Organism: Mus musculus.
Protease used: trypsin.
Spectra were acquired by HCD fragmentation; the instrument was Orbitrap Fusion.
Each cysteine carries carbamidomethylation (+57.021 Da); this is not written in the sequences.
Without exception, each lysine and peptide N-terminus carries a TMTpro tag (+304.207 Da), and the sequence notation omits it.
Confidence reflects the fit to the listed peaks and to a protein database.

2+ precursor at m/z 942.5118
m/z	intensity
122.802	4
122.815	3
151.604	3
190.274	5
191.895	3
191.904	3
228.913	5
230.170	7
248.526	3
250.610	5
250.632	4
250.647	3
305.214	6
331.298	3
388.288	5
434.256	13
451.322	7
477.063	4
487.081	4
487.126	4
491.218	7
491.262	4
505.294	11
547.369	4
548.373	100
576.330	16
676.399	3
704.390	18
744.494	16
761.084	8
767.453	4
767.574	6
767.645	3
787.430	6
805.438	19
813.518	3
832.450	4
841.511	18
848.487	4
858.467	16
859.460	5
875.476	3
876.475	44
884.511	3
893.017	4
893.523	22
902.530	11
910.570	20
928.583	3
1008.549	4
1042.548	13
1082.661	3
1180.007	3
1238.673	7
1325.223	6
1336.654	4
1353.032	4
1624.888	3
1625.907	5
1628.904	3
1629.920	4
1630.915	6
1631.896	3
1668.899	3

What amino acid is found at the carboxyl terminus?
Lysine [K].

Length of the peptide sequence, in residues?
Length: 12 residues.

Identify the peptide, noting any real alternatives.
1. EAAQTAPS[+79.9663]PVPK (very high, 99%)

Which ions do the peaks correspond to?
451.322: y1+ +K; 548.373: y2+ +P; 744.494: y4+ +PV; 1008.549: y6+ +PS[+79.9663]; 434.256: b1+ +E; 505.294: b2+ +A; 576.330: b3+ +A; 704.390: b4+ +Q; 805.438: b5+ +T; 876.475: b6+ +A; 1336.654: b10+; 813.518: y5-H3PO4+; 910.570: y6-H3PO4+; 1082.661: y8-H3PO4+; 787.430: b5-H2O+; 858.467: b6-H2O+; 1042.548: b8-H3PO4+; 1238.673: b10-H3PO4+; 676.399: a4+; 893.523: precursor-H3PO4++; 305.214: intact tag

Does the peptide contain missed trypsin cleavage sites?
It has none.